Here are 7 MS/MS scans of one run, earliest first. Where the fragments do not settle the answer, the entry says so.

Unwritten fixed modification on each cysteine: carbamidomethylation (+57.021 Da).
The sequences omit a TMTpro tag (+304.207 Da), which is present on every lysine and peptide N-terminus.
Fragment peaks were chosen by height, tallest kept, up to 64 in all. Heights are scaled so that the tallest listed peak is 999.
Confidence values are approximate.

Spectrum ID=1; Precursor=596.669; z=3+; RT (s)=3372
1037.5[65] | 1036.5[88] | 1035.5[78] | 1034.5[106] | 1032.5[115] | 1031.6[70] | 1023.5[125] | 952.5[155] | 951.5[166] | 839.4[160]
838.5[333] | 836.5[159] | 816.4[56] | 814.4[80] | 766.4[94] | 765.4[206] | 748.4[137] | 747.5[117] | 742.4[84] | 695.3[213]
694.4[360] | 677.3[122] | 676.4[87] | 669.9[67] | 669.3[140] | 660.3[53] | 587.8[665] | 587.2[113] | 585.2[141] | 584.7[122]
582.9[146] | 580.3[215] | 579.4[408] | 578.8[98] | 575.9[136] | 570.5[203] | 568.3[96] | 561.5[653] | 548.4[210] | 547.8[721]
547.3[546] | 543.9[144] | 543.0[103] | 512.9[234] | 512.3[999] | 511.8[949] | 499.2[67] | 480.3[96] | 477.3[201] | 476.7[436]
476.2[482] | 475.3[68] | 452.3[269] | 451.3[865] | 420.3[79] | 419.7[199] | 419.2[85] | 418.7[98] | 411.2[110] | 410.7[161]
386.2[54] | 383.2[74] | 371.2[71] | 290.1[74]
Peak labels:
451.3 y1
579.4 y2
290.1 y2 2+
694.4 y3
765.4 y4
383.2 y4 2+
836.5 y5
418.7 y5 2+
475.3 y6 2+
568.3 y8 2+
838.5 b5
419.7 b5 2+
951.5 b6
476.2 b6 2+
511.8 b7 2+
547.3 b8 2+
676.4 y3-H2O
677.3 y3-NH3
747.5 y4-H2O
1031.6 y7-NH3
695.3 y3 13C
766.4 y4 13C
839.4 b5 13C
Top hit: M[+15.9949]AESVIAADQK selected as M+1
Assignment confidence: very strong, 99%
Modified residues: oxidation on M1
Chemical formula: C64[13C]14H133N15[15N]4O25S
Precursor neutral mass: 1786.985 Da (M+1 peak)

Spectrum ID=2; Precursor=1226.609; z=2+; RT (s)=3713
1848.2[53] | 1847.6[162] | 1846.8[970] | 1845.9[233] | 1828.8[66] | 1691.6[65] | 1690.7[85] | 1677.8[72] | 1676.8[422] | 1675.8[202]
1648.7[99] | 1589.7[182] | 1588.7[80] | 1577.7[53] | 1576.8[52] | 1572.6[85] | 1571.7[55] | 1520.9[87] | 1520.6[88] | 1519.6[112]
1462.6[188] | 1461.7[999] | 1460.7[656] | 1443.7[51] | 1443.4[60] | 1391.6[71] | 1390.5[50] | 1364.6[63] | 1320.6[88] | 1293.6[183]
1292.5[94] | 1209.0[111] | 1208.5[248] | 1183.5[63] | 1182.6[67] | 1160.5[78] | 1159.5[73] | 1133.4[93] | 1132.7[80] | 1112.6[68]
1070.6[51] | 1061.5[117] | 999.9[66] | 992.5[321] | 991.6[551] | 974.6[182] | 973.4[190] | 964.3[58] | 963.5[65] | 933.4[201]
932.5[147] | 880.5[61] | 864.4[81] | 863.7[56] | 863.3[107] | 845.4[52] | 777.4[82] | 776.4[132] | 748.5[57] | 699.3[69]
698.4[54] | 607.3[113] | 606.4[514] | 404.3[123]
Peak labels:
932.5 y10
1061.5 y11
1132.7 y12
1292.5 y13
1460.7 y15
1588.7 y16
1675.8 y17
1845.9 y19
404.3 b1
606.4 b3
776.4 b5
863.3 b6
991.6 b7
1159.5 b9
1519.6 b12
1576.8 b13
699.3 y7-H2O
1443.7 y15-NH3
1571.7 y16-NH3
1828.8 y19-NH3
845.4 b6-H2O
973.4 b7-H2O
1070.6 b8-H2O
748.5 a5
963.5 a7
607.3 b3 13C
777.4 b5 13C
992.5 b7 13C
1520.6 b12 13C
1577.7 b13 13C
Top hit: VSDGLSQPACAEGASTALDAAR selected as M+1
Assignment confidence: strong, 90%
Modified residues: only the fixed ones
Chemical formula: C94[13C]7H168N28[15N]2O38S
Precursor neutral mass: 2451.203 Da (M+1 peak)

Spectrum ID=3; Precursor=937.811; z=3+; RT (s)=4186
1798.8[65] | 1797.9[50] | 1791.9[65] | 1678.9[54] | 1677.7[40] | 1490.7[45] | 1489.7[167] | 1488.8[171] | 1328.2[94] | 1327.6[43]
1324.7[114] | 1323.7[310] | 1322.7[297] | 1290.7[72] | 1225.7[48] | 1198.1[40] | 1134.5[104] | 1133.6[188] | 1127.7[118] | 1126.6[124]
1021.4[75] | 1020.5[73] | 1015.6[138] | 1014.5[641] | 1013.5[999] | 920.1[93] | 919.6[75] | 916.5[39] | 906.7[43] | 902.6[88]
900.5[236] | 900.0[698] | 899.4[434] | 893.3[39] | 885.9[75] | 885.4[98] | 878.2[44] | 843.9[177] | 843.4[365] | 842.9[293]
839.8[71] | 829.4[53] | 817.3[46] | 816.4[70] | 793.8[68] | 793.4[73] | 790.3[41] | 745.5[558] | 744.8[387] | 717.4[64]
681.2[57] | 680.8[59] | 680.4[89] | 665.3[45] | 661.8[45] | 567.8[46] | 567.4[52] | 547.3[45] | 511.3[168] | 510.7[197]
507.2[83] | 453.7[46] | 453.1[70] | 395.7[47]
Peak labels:
547.3 y5
717.4 y7
916.5 y9
1013.5 y10
507.2 y10 2+
1126.6 y11
1225.7 y12
1322.7 y13
661.8 y13 2+
790.3 b4
395.7 b4 2+
1020.5 b6
510.7 b6 2+
1133.6 b7
567.4 b7 2+
680.4 b9 2+
1488.8 b10
744.8 b10 2+
793.4 b11 2+
842.9 b12 2+
1797.9 b13
899.4 b13 2+
1014.5 y10 13C
1134.5 b7 13C
1323.7 y13 13C
1489.7 b10 13C
1798.8 b13 13C
Top hit: RDVDDDLPEEPVIPAQAVEGEGR selected as M+1
Assignment confidence: very strong, 99%
Modified residues: only the fixed ones
Chemical formula: C113[13C]7H193N31[15N]2O44
Precursor neutral mass: 2810.411 Da (M+1 peak)

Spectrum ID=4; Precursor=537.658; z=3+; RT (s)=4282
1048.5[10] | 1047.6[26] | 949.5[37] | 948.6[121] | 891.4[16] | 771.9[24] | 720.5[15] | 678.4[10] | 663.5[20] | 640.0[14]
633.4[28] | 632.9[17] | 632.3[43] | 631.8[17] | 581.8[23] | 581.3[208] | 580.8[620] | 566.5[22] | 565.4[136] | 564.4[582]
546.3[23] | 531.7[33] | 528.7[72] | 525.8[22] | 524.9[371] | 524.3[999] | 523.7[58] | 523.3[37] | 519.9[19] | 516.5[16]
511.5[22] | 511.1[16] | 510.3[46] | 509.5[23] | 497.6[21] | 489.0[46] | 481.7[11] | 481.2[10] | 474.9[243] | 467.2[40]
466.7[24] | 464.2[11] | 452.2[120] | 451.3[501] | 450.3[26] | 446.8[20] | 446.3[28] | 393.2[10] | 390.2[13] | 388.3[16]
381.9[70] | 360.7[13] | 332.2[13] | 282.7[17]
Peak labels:
451.3 y1
564.4 y2
663.5 y3
446.3 b6 2+
948.6 b7
474.9 b7 2+
1047.6 b8
524.3 b8 2+
580.8 b9 2+
452.2 y1 13C
565.4 y2 13C
949.5 b7 13C
1048.5 b8 13C
Top hit: TLADDAGVLK
Assignment confidence: strong, 85%
Modified residues: only the fixed ones
Chemical formula: C59[13C]14H125N13[15N]4O22
Precursor neutral mass: 1609.952 Da

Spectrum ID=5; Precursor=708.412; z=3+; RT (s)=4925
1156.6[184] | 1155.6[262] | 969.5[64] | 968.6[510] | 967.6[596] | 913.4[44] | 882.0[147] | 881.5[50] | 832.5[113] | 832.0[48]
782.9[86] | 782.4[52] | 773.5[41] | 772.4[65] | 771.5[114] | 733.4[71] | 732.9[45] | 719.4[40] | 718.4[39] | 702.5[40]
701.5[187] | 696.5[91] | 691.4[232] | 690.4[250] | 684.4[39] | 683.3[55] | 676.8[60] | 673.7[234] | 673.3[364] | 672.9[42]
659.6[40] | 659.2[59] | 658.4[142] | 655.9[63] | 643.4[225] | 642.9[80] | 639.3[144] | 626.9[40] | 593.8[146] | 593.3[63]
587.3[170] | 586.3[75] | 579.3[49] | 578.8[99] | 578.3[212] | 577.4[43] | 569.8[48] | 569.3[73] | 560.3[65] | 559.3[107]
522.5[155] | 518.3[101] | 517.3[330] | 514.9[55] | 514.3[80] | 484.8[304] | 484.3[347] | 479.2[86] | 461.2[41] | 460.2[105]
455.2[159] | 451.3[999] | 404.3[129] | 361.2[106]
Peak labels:
361.2 y3
460.2 y4
559.3 y5
658.4 y6
771.5 y7
967.6 y9
484.3 y9 2+
404.3 b1
517.3 b2
701.5 b4
913.4 b6
1155.6 b9
578.3 b9 2+
626.9 b10 2+
732.9 b12 2+
782.9 b13 2+
832.0 b14 2+
882.0 b15 2+
569.3 b9-H2O 2+
461.2 y4 13C
518.3 b2 13C
702.5 b4 13C
772.4 y7 13C
1156.6 b9 13C
Top hit: VLPSPDGGQPVIVVVGER selected as M+1
Assignment confidence: very strong, 99%
Modified residues: only the fixed ones
Chemical formula: C89[13C]7H161N23[15N]2O28
Precursor neutral mass: 2122.214 Da (M+1 peak)

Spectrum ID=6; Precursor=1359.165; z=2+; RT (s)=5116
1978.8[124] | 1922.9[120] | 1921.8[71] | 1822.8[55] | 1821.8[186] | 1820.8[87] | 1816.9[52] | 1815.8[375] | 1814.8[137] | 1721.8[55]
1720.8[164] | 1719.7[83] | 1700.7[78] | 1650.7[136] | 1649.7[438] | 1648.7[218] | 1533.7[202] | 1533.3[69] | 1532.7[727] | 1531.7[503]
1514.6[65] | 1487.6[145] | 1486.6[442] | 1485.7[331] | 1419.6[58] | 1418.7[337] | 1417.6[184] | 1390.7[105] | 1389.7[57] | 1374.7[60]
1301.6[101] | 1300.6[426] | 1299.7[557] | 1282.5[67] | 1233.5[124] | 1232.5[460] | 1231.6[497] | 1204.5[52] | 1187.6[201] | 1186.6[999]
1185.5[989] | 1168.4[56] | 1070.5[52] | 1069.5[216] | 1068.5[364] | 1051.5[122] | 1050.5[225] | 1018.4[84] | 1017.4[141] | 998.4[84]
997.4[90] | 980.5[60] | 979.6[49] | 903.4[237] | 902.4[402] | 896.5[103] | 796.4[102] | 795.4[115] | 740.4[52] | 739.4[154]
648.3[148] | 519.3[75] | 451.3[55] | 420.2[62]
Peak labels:
451.3 y1
739.4 y3
902.4 y4
1017.4 y5
1185.5 y7
1299.7 y8
1485.7 y9
1648.7 y10
1719.7 y11
1820.8 y12
1921.8 y13
420.2 b1
519.3 b2
648.3 b3
795.4 b4
896.5 b5
997.4 b6
1068.5 b7
1231.6 b8
1417.6 b9
1531.7 b10
1814.8 b13
1168.4 y7-NH3
1282.5 y8-NH3
979.6 b6-H2O
980.5 b6-NH3
1050.5 b7-H2O
1514.6 b10-NH3
1389.7 a9
740.4 y3 13C
903.4 y4 13C
1018.4 y5 13C
1051.5 b7-H2O 13C
1069.5 b7 13C
1232.5 b8 13C
1300.6 y8 13C
Top hit: DVEFTTAYWNPADYCQK selected as M+1
Assignment confidence: weak, 60%
Next best: DVEFTTAYWN[+0.9840]PADYCQK [very weak, 35%]
Precursor neutral mass: 2716.315 Da (M+1 peak)

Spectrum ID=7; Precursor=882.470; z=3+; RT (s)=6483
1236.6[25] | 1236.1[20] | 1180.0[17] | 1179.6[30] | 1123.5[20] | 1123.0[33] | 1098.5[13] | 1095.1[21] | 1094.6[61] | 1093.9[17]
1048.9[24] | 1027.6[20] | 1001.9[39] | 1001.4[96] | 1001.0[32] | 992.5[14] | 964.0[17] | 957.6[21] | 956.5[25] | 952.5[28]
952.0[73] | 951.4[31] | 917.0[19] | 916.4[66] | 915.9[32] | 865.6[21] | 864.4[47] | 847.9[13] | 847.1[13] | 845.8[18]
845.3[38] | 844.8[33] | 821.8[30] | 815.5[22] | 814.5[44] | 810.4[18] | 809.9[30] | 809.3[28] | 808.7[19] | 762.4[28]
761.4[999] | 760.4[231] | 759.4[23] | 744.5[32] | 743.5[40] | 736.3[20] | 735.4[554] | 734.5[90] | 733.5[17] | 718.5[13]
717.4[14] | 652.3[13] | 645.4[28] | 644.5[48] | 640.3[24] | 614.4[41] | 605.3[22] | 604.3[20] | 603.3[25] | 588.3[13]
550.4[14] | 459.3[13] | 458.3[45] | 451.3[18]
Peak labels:
458.3 y4
644.5 y5
743.5 y6
814.5 y7
956.5 y9
1027.6 y10
603.3 b4
761.4 b6
1001.4 b19 2+
459.3 y4 13C
762.4 b6 13C
815.5 y7 13C
Top hit: GAVATGPDDDVSDLAAAAVWGLIR selected as M+1
Assignment confidence: strong, 90%
Modified residues: only the fixed ones
Chemical formula: C110[13C]7H187N29[15N]2O38
Precursor neutral mass: 2644.388 Da (M+1 peak)

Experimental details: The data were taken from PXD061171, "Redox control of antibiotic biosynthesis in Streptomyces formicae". Species of origin: Streptomyces formicae. Biomass from SFM agar (5 days, cellophane) lysed in SDS, chloroform/methanol precipitation, trypsin digestion in SDC, TMT16plex labelling, pooled, high-pH reversed-phase fractionation, LC-MS/MS on Orbitrap Eclipse. Experimental condition: material: whole-cell biomass; medium: SFM agar; time: 5 days growth. The digest was prepared with trypsin. Setup: Orbitrap Eclipse, CID. Fragment masses are of low resolution, good to about 0.5 m/z.